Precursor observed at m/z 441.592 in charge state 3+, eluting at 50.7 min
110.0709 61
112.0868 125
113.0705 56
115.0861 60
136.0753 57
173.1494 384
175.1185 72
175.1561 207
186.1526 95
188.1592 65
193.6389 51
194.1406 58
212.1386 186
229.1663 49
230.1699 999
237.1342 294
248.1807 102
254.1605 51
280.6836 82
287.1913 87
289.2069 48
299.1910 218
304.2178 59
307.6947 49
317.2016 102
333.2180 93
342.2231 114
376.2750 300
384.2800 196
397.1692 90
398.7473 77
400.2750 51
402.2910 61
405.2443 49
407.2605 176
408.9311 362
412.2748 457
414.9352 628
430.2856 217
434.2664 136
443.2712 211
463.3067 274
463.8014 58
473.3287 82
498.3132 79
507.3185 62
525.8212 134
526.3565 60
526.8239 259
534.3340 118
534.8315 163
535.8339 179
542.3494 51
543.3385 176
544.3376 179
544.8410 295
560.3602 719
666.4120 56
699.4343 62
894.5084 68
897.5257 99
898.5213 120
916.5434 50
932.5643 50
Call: [TMT6plex]-S[Phospho]LPRPSK[TMT6plex]
Assignment confidence: tentative
Not ruled out: [TMT6plex]-S[Phospho]IPRPSK[TMT6plex] (tentative)
Precursor neutral mass: 1321.754 Da
Fragment annotation, taking the likeliest candidate: y1 = 376.2750, y2 = 463.3067, y3 = 560.3602, y3^2 = 280.6836, y5^2 = 407.2605, y6^2 = 463.8014, b1 = 397.1692, y3-18 = 542.3494, y3-17 = 543.3385, y4-17 = 699.4343, y5-17^2 = 398.7473, b2-98 = 412.2748, b4-98^2 = 333.2180, precursor-98^3 = 408.9311, imm(R-17) = 112.0868, whole tag = 230.1699

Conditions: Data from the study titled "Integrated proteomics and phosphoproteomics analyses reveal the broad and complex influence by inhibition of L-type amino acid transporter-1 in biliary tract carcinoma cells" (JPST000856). Taxonomy: Homo sapiens. Experimental condition: strain: HuCCT1; material: biliary tract cancer cells; extract: IMAC phosphopeptide enrichment. Enzymatic digestion was performed using trypsin. MS/MS acquired on Q Exactive.